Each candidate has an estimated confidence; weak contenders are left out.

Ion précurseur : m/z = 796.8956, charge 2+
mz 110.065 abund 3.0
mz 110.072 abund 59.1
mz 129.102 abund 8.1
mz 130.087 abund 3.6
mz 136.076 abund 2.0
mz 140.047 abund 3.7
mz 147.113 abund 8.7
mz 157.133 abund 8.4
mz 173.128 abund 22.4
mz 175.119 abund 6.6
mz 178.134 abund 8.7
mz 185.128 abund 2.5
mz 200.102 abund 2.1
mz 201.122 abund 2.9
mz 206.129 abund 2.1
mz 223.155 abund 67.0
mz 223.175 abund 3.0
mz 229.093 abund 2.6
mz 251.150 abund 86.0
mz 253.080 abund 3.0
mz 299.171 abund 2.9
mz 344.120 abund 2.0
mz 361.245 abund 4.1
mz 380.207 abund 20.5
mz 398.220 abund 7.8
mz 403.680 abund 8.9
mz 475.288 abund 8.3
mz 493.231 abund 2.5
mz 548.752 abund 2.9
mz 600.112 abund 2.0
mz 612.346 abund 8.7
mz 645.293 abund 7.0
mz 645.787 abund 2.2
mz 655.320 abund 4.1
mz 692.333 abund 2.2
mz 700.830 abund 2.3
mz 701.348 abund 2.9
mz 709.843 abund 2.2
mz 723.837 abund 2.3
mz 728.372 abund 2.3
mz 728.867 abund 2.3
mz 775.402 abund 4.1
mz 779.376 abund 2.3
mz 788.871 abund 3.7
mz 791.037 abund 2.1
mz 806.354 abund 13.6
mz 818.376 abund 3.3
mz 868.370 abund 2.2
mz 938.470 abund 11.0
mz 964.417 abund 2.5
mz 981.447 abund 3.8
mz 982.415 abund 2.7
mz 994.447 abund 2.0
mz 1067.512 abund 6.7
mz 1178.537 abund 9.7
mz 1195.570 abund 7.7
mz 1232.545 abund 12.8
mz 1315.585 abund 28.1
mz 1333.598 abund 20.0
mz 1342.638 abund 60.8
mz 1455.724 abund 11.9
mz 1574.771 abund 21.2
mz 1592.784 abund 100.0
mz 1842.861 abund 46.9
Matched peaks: H immonium at 110.072, y1-H2O at 129.102, y1-NH3 at 130.087, Y immonium at 136.076, y1 at 147.113, a2 at 223.155, b2 at 251.150, y3 at 361.245, b3-H2O at 380.207, b3 at 398.220, y4 at 475.288, y5 at 612.346, b5 at 655.320, b11^2+ at 723.837, y11^2+ at 728.372, y6 at 775.402, b6 at 818.376, y7 at 938.470, b7-NH3 at 964.417, b7 at 981.447, y8 at 1067.512, y9-NH3 at 1178.537, y9 at 1195.570, b9 at 1232.545, b10-H2O at 1315.585, b10 at 1333.598, y10 at 1342.638, y11 at 1455.724, prec at 1592.784
Candidate peptides:
- HLFQEYYHNTIK [99%]
Modified residues: none; Matched intensity: 73%; Cleavages seen: 11 of 11; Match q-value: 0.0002; From protein: E1 ubiquitin-activating enzyme (NEMVEDRAFT_v1g129964, A7SSG6); Residues: 662-673; Order taken from the database: none

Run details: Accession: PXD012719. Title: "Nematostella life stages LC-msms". The sample was obtained from Nematostella vectensis. Protein digestion was performed with trypsin. Analysis was carried out on Q Exactive. Note that fragments of known charge are reported as if singly charged.